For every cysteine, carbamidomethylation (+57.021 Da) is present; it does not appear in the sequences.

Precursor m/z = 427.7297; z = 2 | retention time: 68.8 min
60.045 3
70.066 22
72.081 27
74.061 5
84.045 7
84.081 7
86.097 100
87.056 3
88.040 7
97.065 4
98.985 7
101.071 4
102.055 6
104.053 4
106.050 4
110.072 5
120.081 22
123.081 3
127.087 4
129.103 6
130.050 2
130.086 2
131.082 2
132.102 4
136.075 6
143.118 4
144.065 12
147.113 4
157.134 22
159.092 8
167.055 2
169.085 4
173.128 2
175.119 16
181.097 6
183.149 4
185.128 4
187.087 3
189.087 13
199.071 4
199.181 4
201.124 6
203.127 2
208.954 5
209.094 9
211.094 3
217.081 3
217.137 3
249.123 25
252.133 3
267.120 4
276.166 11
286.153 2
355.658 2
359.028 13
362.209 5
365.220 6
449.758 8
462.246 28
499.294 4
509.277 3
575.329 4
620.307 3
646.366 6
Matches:
- (pyro)-QPAIWTR	99%
PTMs: cyclisation to pyroglutamate on the N-terminus; Theoretical neutral mass: 853.4446 Da; Intensity explained: 47%; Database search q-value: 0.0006; Protein's organism: Giardia intestinalis
Explained peaks:
60.045 3 unknown
70.066 22 Imm-P
72.081 27 unknown
74.061 5 Imm-T
84.045 7 a(1)
84.081 7 unknown
86.097 100 Imm-L/I
87.056 3 unknown
88.040 7 unknown
97.065 4 unknown
98.985 7 unknown
101.071 4 Imm-Q
102.055 6 unknown
104.053 4 unknown
106.050 4 unknown
110.072 5 unknown
120.081 22 unknown
123.081 3 unknown
127.087 4 unknown
129.103 6 unknown
130.050 2 unknown
130.086 2 unknown
131.082 2 unknown
132.102 4 unknown
136.075 6 unknown
143.118 4 unknown
144.065 12 unknown
147.113 4 unknown
157.134 22 AI-CO internal
159.092 8 Imm-W
167.055 2 unknown
169.085 4 unknown
173.128 2 unknown
175.119 16 y(1)
181.097 6 a(2)
183.149 4 unknown
185.128 4 AI internal
187.087 3 unknown
189.087 13 unknown
199.071 4 unknown
199.181 4 unknown
201.124 6 unknown
203.127 2 unknown
208.954 5 unknown
209.094 9 b(2)
211.094 3 unknown
217.081 3 unknown
217.137 3 unknown
249.123 25 unknown
252.133 3 a(3)
267.120 4 unknown
276.166 11 y(2)
286.153 2 unknown
355.658 2 unknown
359.028 13 unknown
362.209 5 unknown
365.220 6 unknown
449.758 8 unknown
462.246 28 y(3)
499.294 4 unknown
509.277 3 unknown
575.329 4 y(4)
620.307 3 unknown
646.366 6 y(5)

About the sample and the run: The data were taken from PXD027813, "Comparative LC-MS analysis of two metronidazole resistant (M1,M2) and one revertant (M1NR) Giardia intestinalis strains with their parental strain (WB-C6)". This sample is of Giardia lamblia ATCC 50803 origin. The digesting enzyme was trypsin. Spectra were acquired by HCD fragmentation; the instrument was Q Exactive Plus.